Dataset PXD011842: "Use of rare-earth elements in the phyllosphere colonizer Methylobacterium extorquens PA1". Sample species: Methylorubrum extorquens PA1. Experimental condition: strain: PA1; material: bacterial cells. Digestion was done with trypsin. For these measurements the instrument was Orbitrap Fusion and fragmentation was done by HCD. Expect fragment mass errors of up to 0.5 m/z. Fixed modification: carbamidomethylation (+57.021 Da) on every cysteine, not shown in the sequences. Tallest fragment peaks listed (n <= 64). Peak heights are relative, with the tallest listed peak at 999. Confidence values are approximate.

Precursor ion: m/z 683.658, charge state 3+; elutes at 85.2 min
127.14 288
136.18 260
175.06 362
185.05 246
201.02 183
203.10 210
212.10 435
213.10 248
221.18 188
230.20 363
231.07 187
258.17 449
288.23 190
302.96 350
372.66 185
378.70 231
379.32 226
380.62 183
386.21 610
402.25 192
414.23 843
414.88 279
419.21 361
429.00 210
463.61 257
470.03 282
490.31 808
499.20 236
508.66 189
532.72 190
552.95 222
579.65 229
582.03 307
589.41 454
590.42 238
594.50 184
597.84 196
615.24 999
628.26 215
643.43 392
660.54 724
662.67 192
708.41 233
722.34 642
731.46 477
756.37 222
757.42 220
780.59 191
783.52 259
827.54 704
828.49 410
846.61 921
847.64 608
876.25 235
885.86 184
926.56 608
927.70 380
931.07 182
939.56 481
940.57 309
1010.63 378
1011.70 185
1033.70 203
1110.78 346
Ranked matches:
  (+43.01)-KMPDLNCDSVDAAVAMIR (0.65)
  K(+43.01)MPDLNCDSVDAAVAMIR (0.20)
Annotated peaks under the best match:
127.14 288 unassigned
136.18 260 unassigned
175.06 362 y1
185.05 246 unassigned
201.02 183 unassigned
203.10 210 unassigned
212.10 435 unassigned
213.10 248 unassigned
221.18 188 unassigned
230.20 363 unassigned
231.07 187 unassigned
258.17 449 b4++
288.23 190 y2
302.96 350 unassigned
372.66 185 unassigned
378.70 231 unassigned
379.32 226 unassigned
380.62 183 unassigned
386.21 610 unassigned
402.25 192 y3-NH3
414.23 843 unassigned
414.88 279 unassigned
419.21 361 y3
429.00 210 unassigned
463.61 257 unassigned
470.03 282 unassigned
490.31 808 y4
499.20 236 unassigned
508.66 189 unassigned
532.72 190 unassigned
552.95 222 b9++
579.65 229 unassigned
582.03 307 unassigned
589.41 454 y5
590.42 238 unassigned
594.50 184 unassigned
597.84 196 unassigned
615.24 999 unassigned
628.26 215 b5
643.43 392 unassigned
660.54 724 y6
662.67 192 unassigned
708.41 233 unassigned
722.34 642 unassigned
731.46 477 y7
756.37 222 unassigned
757.42 220 unassigned
780.59 191 b14++
783.52 259 unassigned
827.54 704 unassigned
828.49 410 unassigned
846.61 921 y8
847.64 608 y8 isotope
876.25 235 unassigned
885.86 184 unassigned
926.56 608 unassigned
927.70 380 unassigned
931.07 182 unassigned
939.56 481 y17++
940.57 309 unassigned
1010.63 378 unassigned
1011.70 185 unassigned
1033.70 203 unassigned
1110.78 346 unassigned